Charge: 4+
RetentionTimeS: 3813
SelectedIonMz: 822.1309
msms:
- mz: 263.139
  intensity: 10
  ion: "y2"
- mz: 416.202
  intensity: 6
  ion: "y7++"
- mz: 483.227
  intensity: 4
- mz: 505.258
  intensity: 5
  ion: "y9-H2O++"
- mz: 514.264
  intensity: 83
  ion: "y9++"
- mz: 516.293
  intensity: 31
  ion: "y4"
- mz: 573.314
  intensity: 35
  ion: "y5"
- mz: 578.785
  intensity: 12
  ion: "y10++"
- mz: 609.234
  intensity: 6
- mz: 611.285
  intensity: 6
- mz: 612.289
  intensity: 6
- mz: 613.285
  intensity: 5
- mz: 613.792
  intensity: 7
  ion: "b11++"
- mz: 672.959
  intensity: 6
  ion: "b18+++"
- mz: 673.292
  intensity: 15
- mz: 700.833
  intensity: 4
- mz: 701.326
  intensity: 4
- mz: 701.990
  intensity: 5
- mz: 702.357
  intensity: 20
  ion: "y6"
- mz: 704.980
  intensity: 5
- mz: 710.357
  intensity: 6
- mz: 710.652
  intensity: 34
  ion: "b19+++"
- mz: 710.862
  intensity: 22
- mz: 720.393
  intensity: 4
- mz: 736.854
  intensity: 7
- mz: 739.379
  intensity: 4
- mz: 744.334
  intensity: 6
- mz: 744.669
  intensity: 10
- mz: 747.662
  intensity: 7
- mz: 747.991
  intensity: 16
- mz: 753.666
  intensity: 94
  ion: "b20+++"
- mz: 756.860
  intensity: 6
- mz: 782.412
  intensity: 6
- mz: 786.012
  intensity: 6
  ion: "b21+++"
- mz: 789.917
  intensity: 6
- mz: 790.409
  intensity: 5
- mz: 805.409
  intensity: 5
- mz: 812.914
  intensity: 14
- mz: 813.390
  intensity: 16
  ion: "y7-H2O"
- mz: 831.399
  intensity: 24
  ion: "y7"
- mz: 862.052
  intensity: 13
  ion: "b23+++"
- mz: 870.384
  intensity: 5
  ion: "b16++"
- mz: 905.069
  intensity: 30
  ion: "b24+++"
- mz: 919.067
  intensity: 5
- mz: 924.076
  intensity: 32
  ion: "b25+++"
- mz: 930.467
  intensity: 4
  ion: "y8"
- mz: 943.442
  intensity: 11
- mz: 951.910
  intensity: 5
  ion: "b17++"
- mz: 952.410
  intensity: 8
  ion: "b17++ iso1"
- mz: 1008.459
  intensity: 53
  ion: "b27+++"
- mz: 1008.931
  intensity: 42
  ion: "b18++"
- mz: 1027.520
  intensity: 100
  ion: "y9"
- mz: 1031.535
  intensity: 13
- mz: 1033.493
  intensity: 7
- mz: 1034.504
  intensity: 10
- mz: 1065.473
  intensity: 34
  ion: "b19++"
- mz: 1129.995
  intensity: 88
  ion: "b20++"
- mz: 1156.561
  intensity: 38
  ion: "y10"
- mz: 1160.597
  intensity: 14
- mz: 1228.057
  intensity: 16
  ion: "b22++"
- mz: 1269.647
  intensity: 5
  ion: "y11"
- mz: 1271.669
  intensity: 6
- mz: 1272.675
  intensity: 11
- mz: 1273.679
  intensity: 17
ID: GLDKHYPGQTEPDGEDYNIEPVEEGPRPF 90%
Calculated monoisotopic mass: 3284.4898 Da
Intensity explained: 76%
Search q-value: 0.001
Protein: Large ribosomal subunit protein uL18 C-terminal eukaryotes domain-containing protein (CHLRE_14g621450v5, A8HP55)
Residues the ladder does not order: G1-E11, P12-D16, P26-R27, P28-F29

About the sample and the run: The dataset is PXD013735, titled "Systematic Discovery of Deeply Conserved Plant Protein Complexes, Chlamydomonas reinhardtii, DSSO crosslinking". The sample material stems from Chlamydomonas reinhardtii. Sample conditions: run type: fraction series; strain: UTEX 90; material: whole-cell native extract; treatment: DSSO crosslinking (0.5 mM, 1 hour); extract: size exclusion chromatography fraction of native extract; fraction: SEC fraction 15. Proteins were proteolysed with chymotrypsin. Run on Orbitrap Fusion Lumos, fragmented with CID.